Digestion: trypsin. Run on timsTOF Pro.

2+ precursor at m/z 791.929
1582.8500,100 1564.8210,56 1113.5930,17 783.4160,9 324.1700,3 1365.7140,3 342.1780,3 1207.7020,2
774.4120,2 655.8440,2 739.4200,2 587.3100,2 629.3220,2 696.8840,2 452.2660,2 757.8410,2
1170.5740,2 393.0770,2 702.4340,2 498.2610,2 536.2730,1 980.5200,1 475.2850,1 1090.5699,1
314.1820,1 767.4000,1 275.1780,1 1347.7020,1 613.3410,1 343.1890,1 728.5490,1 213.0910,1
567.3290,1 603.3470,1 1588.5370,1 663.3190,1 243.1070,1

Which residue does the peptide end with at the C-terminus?
Lysine, i.e. K.

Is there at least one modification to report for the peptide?
No, none to report.

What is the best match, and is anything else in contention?
QNVKPENAVQTVGAK
Match confidence: 99%

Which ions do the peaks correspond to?
475.2850: y5, 603.3470: y6, 1113.5930: y11, 243.1070: b2, 342.1780: b3, 567.3290: b5, 980.5200: b9, 1365.7140: b13, 324.1700: b3-H2O, 452.2660: b4-H2O, 1090.5699: b10-H2O, 1347.7020: b13-H2O, 314.1820: a3, 783.4160: precursor-NH3²⁺, 1582.8500: precursor

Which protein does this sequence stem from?
TonB-dependent siderophore receptor (Fjoh_2280, A5FHK7), residues 461 to 475.

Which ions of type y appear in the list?
y5, y6 and y11.

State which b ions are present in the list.
b2, b3, b5, b9 and b13.

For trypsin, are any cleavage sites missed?
Count: 0.